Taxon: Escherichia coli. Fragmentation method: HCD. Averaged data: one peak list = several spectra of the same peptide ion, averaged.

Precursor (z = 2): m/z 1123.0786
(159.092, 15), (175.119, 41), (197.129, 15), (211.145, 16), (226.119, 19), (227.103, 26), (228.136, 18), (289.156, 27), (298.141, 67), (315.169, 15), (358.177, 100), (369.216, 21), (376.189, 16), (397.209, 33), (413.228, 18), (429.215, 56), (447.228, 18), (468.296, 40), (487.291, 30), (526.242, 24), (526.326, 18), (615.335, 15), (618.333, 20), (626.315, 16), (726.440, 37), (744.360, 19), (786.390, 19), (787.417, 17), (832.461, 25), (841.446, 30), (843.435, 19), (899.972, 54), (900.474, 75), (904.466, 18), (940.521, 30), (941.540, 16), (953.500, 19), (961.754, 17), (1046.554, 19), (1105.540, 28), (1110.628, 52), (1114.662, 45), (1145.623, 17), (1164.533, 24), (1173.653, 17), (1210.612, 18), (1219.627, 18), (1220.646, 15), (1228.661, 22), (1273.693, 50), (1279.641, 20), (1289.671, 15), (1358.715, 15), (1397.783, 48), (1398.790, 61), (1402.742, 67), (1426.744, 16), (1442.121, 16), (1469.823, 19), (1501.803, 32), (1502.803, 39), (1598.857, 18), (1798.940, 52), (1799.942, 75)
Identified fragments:
  358.177 b3-H2O
  900.474 y16²⁺ M+1
  1799.942 y16 M+1
  298.141 int. APE
  1402.742 y12
  429.215 b4-H2O
  899.972 y16²⁺
  1110.628 y10
  1798.940 y16
  1273.693 y11
  175.119 y1
  1502.803 y13 M+1
  726.440 y6
  397.209 int. PEAV
  1501.803 y13
  940.521 y8
  841.446 y7
  289.156 b2
  369.216 int. LSAP
  744.360 b7
  843.435 b8
  413.228 y3
  447.228 b4
  376.189 b3
  941.540 y8 M+1
Candidates, best first:
#1 [+27.9949]-FLSAPEAVEYGLVDSILTHR (probable, 90%)
#2 FLS[+27.9949]APEAVEYGLVDSILTHR (unlikely, 10%)
Positional isomers that this scan does not fully resolve.
Source protein: ATP-dependent Clp protease proteolytic subunit (clpP, P0A6G7); Residues the ladder does not order: F1-L2, P5-A7, G11-L12, S15-L17, T18-H19